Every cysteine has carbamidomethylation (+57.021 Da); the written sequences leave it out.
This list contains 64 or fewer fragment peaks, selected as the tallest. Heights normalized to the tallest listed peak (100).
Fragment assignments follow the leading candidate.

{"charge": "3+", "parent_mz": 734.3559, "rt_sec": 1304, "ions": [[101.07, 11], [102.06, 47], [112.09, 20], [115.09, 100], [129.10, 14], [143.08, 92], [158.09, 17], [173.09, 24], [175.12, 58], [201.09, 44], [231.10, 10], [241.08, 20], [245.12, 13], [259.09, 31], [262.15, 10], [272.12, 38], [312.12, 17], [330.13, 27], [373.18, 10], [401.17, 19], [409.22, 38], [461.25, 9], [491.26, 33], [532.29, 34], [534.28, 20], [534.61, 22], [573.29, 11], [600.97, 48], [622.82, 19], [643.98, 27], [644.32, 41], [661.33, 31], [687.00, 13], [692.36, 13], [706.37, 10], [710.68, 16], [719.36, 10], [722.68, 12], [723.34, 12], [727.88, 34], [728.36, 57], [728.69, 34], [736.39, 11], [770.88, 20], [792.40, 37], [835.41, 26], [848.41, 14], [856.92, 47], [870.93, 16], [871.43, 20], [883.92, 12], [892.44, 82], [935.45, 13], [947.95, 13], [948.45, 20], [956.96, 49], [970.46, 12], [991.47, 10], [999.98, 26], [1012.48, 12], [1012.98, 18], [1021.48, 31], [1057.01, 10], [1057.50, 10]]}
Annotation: {"101.07": "imm(Q)", "102.06": "imm(E)", "112.09": "imm(R-NH3)", "115.09": "a2", "143.08": "b2", "158.09": "y1-NH3", "173.09": "internal AE-CO", "175.12": "y1", "201.09": "internal AE", "231.10": "internal EE-CO", "241.08": "internal EE-H2O", "245.12": "y2-NH3", "259.09": "internal EE", "262.15": "y2", "272.12": "b3", "312.12": "internal AEE-H2O", "330.13": "internal AEE", "373.18": "a4", "401.17": "b4", "409.22": "y7(2+)", "461.25": "y4", "532.29": "y5", "573.29": "y10(2+)", "622.82": "y11(2+)", "661.33": "y6", "687.00": "y18(3+)", "692.36": "y12-NH3(2+)", "710.68": "y19(3+)", "727.88": "y13-NH3(2+)", "728.69": "prec-NH3(3+)", "736.39": "y13(2+)", "792.40": "y14-NH3(2+)", "856.92": "y15-NH3(2+)", "892.44": "y16-NH3(2+)", "956.96": "y17-NH3(2+)", "970.46": "b18(2+)", "1021.48": "y18-NH3(2+)", "1057.01": "y19-NH3(2+)"}
Peptide: AAEEAEEARVQAEREAAQSR, 99%
Modifications: none | Elemental formula: C87H145N31O36 | Precursor error: -0.4 ppm | Matched intensity: 68% | From protein: Plectin (PLEC, Q15149) | Residues: 2226-2245 | Measured neutral mass: 2200.046 Da

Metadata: The sample material stems from Homo sapiens. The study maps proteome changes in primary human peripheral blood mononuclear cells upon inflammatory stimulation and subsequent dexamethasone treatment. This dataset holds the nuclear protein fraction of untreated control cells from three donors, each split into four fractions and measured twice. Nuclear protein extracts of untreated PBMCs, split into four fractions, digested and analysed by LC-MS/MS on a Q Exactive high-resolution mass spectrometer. Sample conditions: material: peripheral blood mononuclear cells; treatment: untreated control; extract: nuclear proteins; method: Q Exactive LC-MS/MS. Protease for the digest: trypsin. These are HCD spectra.